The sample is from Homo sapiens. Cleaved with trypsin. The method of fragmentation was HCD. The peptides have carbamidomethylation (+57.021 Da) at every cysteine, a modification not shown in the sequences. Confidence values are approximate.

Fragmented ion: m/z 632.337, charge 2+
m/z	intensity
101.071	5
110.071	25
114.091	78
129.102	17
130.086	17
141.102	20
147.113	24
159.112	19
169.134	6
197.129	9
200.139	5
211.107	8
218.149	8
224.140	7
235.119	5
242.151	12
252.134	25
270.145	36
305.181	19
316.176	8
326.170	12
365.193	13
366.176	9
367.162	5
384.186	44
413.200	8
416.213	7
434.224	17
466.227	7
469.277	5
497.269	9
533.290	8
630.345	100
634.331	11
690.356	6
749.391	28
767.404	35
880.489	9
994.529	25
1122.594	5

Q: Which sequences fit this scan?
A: [Acetyl]-VQNIHPVESAK 0.99

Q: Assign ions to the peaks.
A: Q immonium = 101.07, H immonium = 110.07, a1 = 114.09, y1-H2O = 129.10, y1-NH3 = 130.09, y1 = 147.11, int(PV-CO) = 169.13, int(PV) = 197.13, y2-H2O = 200.14, y2 = 218.15, int(HP) = 235.12, a2 = 242.15, b2-H2O = 252.13, b2 = 270.15, y3 = 305.18, int(PVE) = 326.17, int(NIH) = 365.19, b3-H2O = 366.18, b3-NH3 = 367.16, b3 = 384.19, int(PVES) = 413.20, y4-H2O = 416.21, y4 = 434.22, a4 = 469.28, b4 = 497.27, y5 = 533.29, y6 = 630.35, b5 = 634.33, y7-H2O = 749.39, y7 = 767.40, y8 = 880.49, y9 = 994.53, y10 = 1122.59